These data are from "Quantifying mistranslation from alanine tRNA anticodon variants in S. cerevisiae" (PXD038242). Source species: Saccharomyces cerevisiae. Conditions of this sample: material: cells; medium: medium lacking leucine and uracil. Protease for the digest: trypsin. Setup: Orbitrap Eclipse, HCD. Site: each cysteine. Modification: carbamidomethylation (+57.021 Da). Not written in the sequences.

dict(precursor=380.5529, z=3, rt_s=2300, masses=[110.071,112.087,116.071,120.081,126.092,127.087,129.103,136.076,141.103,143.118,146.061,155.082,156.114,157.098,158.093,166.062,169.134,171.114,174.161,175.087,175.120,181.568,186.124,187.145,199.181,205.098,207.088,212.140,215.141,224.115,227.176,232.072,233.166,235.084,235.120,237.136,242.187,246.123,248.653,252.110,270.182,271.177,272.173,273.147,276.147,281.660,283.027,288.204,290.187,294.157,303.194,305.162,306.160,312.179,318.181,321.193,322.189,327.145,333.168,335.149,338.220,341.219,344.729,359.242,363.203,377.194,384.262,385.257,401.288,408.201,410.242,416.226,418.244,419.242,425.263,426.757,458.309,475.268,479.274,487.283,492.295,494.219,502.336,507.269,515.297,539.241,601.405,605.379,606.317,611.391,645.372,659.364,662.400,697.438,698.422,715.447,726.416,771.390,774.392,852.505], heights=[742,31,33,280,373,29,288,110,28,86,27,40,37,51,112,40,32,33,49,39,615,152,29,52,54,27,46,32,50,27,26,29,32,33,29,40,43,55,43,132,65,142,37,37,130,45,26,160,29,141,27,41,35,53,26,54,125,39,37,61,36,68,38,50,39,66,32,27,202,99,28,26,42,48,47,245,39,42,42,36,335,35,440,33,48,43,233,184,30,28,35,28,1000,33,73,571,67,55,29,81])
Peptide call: MGVHNVTLLR (99%)
Precursor error: +7.7 ppm
Intensity explained: 41%
Bonds covered: 7 of 9
Neutral mass: 1138.637 Da
Stretches of unproven order: M1-V3
Ion assignments: 110.07 = immonium H; 112.09 = immonium R-NH3; 158.09 = y_1-NH3; 175.12 = y_1; 271.18 = y_2-NH3; 288.20 = y_2; 294.16 = internal-GVH; 384.26 = y_3-NH3; 401.29 = y_3; 408.20 = internal-GVHN; 418.24 = y_7-NH3 2+; 426.76 = y_7 2+; 502.34 = y_4; 539.24 = b_5; 601.41 = y_5; 697.44 = y_6-H2O; 698.42 = y_6-NH3; 715.45 = y_6; 852.51 = y_7